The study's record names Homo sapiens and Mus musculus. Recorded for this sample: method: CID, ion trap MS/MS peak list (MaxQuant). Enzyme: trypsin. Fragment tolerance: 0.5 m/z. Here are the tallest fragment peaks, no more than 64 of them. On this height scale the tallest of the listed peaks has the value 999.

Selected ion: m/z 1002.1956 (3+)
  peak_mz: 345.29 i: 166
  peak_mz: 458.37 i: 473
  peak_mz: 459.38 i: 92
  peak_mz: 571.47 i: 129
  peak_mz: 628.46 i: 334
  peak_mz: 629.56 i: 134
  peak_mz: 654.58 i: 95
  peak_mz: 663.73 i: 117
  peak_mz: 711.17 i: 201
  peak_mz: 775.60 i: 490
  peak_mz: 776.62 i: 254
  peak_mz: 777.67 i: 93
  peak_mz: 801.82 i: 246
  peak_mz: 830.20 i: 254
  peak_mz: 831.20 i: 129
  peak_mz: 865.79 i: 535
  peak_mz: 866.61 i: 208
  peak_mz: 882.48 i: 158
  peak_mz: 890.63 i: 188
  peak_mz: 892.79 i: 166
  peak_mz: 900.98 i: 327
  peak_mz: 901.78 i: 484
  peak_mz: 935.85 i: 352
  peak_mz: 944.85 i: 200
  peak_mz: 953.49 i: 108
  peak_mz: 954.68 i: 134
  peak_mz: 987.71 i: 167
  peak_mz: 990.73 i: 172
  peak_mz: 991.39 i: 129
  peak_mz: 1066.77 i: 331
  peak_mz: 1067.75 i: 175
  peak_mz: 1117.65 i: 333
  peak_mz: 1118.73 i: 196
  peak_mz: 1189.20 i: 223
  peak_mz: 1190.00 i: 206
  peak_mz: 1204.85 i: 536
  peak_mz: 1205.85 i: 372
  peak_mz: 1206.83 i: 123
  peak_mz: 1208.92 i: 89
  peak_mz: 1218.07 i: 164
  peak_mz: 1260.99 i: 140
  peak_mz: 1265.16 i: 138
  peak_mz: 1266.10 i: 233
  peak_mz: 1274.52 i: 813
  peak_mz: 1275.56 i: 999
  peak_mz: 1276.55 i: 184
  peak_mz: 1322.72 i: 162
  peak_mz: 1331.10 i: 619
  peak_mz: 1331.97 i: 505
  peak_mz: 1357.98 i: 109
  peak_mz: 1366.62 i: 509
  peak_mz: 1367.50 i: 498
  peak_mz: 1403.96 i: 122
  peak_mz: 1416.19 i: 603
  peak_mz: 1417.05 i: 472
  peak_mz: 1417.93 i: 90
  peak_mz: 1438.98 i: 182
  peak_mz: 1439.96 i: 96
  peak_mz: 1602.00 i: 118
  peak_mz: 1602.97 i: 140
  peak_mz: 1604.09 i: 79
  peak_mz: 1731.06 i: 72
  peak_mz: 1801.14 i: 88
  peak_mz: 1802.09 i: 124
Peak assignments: 1204.85 y11 | 1275.56 y12 | 1403.96 y13 | 1260.99 y23²⁺ | 663.73 b12²⁺ | 1602.00 b14 | 801.82 b14²⁺ | 1801.14 b16 | 900.98 b16²⁺ | 1416.19 b26²⁺ | 865.79 b15²⁺ or y8 | 1205.85 y11 isotope | 1276.55 y12 isotope | 1602.97 b14 isotope
Top candidate: ALYHNPPLSM[Oxidation]GQYLQAEPIVLGPPNLR [85%]
Calculated mass: 3003.5640 Da | Precursor error: +0.3 ppm | Bond coverage: 6 of 26 | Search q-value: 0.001 | Taxon: Homo sapiens